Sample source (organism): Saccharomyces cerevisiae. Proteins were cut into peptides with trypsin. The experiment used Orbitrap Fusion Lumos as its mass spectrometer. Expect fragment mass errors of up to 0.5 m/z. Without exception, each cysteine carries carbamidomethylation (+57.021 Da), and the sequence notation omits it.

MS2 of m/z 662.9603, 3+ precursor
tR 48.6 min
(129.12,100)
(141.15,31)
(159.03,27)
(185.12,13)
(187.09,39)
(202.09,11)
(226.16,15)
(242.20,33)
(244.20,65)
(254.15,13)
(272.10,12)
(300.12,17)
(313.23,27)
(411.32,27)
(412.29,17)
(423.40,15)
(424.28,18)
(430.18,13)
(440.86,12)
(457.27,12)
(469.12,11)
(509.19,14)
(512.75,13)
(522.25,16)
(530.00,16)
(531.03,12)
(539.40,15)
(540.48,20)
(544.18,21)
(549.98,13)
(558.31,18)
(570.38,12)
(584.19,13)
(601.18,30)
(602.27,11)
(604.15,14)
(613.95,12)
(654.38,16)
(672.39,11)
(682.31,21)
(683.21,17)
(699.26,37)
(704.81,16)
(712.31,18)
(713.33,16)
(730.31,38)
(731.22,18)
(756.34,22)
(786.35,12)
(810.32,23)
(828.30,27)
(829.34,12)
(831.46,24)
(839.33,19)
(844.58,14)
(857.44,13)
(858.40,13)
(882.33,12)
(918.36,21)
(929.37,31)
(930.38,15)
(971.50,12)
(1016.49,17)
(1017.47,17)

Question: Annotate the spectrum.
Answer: [(244.20, "y2"), (699.26, "y5"), (828.30, "y6"), (929.37, "y7"), (1016.49, "y8"), (844.58, "y15++"), (187.09, "b2"), (300.12, "b3"), (756.34, "b8"), (857.44, "b9"), (971.50, "b10"), (530.00, "b11++"), (129.12, "y1-H2O"), (226.16, "y2-H2O"), (313.23, "y3-H3PO4"), (522.25, "y4-NH3"), (730.31, "y6-H3PO4"), (810.32, "y6-H2O"), (831.46, "y7-H3PO4"), (918.36, "y8-H3PO4"), (159.03, "a2"), (272.10, "a3"), (411.32, "y3 or b4-NH3"), (601.18, "y16+++ or y5-H3PO4"), (682.31, "b7-NH3 or y5-NH3"), (731.22, "y6-H3PO4 M+1"), (829.34, "y6 M+1"), (930.38, "y7 M+1")]

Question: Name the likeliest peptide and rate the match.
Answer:
  GEIKPSSGTNSTECQS[Phospho]PK (confidence 0.99)